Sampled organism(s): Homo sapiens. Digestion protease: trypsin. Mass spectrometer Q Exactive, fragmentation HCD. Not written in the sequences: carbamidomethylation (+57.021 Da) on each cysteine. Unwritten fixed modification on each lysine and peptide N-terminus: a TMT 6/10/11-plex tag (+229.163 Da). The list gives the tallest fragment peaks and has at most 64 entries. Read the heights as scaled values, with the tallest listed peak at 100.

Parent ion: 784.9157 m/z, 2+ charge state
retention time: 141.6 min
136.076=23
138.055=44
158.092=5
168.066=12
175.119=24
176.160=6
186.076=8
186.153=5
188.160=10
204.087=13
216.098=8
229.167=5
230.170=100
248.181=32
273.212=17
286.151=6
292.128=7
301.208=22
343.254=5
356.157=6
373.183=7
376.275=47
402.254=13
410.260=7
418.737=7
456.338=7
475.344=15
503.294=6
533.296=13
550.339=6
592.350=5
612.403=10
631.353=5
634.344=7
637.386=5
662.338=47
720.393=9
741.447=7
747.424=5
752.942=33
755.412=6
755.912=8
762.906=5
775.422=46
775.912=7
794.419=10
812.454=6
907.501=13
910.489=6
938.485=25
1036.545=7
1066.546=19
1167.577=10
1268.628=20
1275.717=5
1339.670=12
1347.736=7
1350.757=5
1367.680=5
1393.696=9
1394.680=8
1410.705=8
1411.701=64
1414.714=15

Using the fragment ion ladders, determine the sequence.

The precursor at m/z 784.9157 with charge 2+ has a neutral mass of 1567.817 Da.

In the y series, reading runs from the C-terminus and begins at water plus a proton (19.018):
y1 175.119: +156.101 = R
y? 503.294: +328.175 = a gap, left open
y? 631.353: +128.059 = Q
y? 794.419: +163.066 = Y
y? 907.501: +113.082 = L/I
y? 1036.545: +129.044 = E
y? 1167.577: +131.032 = M
y? 1268.628: +101.051 = T
From: last y ion; to: whole peptide (MH+); difference: 300.20 = A with the terminal +229.16

b series, read from the N-terminus, starting from a proton (1.007):
b1 301.208: +300.201 = A with the terminal +229.16
b2 402.254: +101.046 = T
b3 533.296: +131.042 = M
b4 662.338: +129.042 = E
b5 775.422: +113.084 = L/I
b6 938.485: +163.063 = Y
b7 1066.546: +128.061 = Q

Partial sequence: ATMELYQ<gap 328.175>R. Read L as L or I.

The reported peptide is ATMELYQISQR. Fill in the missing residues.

The gap of 328.175 is ISQ, calculated 328.175.
The peptide's calculated mass is 1567.823 Da.

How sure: 99%
Explained peaks:
  136.076 Y immonium
  158.092 y1-NH3
  175.119 y1
  230.170 cleaved tag
  273.212 a1
  286.151 y2-NH3
  301.208 b1
  373.183 y3-NH3
  402.254 b2
  503.294 y4
  533.296 b3
  631.353 y5
  634.344 a4
  662.338 b4
  747.424 a5
  775.422 b5
  775.912 p-H2O²⁺
  794.419 y6
  907.501 y7
  910.489 a6
  938.485 b6
  1036.545 y8
  1066.546 b7
  1167.577 y9
  1268.628 y10